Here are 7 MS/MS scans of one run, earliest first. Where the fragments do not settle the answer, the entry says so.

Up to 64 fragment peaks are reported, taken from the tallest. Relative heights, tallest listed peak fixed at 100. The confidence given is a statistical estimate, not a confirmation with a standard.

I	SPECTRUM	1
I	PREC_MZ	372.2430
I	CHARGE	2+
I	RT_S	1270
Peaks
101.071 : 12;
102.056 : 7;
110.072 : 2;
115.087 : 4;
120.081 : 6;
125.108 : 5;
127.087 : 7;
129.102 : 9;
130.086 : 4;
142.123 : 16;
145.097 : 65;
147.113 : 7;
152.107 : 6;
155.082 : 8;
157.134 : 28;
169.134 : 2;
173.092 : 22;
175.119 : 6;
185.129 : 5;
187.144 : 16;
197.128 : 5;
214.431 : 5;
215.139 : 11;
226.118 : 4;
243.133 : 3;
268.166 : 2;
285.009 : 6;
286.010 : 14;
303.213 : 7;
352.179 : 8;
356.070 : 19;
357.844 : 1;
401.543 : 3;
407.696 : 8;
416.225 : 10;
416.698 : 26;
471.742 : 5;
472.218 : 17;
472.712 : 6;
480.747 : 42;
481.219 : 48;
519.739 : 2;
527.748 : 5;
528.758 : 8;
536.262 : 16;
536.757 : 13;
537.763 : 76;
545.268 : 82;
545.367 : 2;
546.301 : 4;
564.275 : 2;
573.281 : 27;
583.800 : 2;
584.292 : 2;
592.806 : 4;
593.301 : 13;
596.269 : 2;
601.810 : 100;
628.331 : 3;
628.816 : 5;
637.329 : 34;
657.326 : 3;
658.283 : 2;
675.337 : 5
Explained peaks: nothing assigned
Candidate: unidentified
Precursor neutral mass: 742.471 Da

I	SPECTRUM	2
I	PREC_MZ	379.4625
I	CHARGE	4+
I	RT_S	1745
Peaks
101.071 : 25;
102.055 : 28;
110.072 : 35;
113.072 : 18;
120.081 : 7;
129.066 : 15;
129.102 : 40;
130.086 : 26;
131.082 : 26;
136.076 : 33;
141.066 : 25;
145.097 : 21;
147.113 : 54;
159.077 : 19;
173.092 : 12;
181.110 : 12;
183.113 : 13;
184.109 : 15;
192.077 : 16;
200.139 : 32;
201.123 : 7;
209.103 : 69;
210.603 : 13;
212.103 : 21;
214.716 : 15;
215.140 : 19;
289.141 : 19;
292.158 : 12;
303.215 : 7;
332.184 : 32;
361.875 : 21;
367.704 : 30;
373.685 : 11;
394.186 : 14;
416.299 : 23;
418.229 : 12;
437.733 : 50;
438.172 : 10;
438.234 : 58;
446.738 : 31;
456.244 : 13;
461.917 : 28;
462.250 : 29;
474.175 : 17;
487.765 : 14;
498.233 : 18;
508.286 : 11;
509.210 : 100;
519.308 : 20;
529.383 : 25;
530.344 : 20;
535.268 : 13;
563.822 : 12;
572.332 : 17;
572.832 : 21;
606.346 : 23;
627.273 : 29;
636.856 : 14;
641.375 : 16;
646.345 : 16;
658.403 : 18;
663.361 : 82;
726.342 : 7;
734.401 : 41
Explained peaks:
Q immonium	101.071
E immonium	102.055
y1-H2O	129.102
y1-NH3	130.086
y1	147.113
y3-NH3(2+)	200.139
a2	215.140
y2	303.215
y3	416.299
y4	530.344
y9-NH3(2+)	563.822
y9(2+)	572.332
y9(2+) M+1	572.832
y10(2+)	636.856
y5-NH3	641.375
y5	658.403
Candidate: LEETREVQNLRK, almost certain, 98%
Theoretical neutral mass: 1513.8213 Da; Backbone bonds with an ion: 7 of 11; Species: Mus musculus; Precursor neutral mass: 1513.821 Da; Residues the ladder does not order: L1-E2, T4-V7
Likely also present: AHGQDLGTAGSCLRK, 4+, precursor 379.19. Ions: b2 209.103, b4 394.186, b5 509.210, y4 519.308, y6 663.361, y7 734.401

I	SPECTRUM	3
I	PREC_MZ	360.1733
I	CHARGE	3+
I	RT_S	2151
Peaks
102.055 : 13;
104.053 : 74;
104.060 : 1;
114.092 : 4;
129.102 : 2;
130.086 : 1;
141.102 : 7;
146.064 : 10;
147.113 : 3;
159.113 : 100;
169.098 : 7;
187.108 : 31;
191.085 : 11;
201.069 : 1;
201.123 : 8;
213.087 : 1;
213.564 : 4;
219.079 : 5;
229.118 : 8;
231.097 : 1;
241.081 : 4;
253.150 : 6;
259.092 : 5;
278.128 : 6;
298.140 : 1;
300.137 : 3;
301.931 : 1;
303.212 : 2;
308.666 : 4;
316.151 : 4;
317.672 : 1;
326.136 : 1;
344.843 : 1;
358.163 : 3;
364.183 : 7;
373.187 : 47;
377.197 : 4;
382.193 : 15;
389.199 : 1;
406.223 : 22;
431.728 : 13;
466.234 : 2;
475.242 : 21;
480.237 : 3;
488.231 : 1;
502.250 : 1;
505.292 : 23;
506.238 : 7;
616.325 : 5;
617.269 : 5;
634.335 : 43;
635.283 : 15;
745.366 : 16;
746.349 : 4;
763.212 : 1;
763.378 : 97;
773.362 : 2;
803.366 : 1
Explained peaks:
E immonium	102.055
M immonium	104.053
y1-NH3	130.086
y1	147.113
y4(2+)	253.150
y5-H2O(2+)	308.666
y5(2+)	317.672
y6-H2O(2+)	373.187
y6(2+)	382.193
y7(2+)	431.728
y4	505.292
y5-H2O	616.325
y5	634.335
y6-H2O	745.366
y6-NH3	746.349
y6	763.378
Candidate: SEVEELMNK, about even, 55%
Precursor neutral mass: 1077.498 Da

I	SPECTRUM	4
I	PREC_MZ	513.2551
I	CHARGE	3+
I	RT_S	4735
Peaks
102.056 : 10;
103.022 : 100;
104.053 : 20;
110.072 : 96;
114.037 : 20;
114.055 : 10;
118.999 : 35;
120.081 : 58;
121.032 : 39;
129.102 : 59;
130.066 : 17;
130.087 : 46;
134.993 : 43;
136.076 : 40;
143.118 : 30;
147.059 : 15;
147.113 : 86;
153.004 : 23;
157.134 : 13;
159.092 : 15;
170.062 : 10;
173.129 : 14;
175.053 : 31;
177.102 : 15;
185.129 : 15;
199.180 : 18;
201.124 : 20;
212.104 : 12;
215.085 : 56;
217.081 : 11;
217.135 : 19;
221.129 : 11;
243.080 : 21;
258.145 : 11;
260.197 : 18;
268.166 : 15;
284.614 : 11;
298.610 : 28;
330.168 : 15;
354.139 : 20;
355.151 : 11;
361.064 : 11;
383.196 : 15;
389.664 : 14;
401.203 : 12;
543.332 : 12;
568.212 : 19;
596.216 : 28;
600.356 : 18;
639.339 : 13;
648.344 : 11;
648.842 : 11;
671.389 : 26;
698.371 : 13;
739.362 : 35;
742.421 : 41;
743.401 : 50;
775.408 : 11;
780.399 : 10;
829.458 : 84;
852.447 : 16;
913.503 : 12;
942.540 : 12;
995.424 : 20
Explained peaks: nothing assigned
Candidate: unknown
Precursor neutral mass: 1536.743 Da

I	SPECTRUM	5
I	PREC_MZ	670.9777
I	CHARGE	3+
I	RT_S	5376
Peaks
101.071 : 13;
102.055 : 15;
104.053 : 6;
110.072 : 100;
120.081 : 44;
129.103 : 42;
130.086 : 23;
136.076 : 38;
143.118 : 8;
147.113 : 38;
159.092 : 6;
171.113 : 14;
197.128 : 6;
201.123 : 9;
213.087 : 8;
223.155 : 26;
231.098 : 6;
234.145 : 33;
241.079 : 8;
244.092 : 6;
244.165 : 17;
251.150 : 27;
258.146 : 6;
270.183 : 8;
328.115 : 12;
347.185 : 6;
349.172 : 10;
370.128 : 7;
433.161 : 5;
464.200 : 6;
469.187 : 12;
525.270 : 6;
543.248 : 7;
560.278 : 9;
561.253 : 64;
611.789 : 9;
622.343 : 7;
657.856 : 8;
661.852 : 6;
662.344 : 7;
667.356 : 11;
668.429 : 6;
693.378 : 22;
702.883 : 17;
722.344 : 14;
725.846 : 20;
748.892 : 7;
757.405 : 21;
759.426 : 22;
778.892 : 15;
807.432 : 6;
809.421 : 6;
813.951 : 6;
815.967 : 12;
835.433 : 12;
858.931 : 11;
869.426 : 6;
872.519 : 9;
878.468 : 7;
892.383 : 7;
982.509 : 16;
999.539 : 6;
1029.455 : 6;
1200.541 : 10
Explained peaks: nothing assigned
Candidate: no reliable match
Precursor neutral mass: 2009.911 Da

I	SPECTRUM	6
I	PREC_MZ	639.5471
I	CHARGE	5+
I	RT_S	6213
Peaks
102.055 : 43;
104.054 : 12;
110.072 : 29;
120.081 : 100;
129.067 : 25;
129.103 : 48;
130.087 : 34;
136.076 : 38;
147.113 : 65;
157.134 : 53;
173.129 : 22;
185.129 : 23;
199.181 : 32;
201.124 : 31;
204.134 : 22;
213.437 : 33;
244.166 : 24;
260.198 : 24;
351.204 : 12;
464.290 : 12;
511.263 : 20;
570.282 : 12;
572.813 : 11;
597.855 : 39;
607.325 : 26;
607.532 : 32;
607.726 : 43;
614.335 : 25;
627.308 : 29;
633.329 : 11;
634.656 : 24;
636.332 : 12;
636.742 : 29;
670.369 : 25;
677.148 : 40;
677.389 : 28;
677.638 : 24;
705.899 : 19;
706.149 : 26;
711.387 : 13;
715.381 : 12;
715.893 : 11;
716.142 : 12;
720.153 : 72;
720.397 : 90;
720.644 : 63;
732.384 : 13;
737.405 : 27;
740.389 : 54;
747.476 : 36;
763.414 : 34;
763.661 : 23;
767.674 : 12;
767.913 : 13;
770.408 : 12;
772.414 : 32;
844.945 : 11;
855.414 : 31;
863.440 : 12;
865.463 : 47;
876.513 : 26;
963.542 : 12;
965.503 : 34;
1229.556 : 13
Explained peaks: nothing assigned
Candidate: unknown
Precursor neutral mass: 3192.699 Da

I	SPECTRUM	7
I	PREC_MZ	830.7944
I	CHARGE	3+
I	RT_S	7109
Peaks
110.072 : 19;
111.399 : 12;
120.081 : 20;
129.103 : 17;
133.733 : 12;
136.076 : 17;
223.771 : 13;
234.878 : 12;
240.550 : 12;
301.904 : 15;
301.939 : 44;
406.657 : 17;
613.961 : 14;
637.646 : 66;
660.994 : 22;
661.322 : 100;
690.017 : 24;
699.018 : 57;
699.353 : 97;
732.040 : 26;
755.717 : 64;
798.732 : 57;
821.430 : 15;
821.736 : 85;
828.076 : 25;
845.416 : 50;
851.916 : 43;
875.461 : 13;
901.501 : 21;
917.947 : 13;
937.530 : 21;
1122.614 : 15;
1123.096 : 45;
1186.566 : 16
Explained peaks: nothing assigned
Candidate: unknown
Precursor neutral mass: 2489.361 Da

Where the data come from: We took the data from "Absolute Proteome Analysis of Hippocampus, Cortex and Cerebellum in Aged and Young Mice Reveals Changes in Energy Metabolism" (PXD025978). Sample: Mus musculus. Proteins were cut into peptides with trypsin. Instrument and fragmentation method: Q Exactive HF, HCD.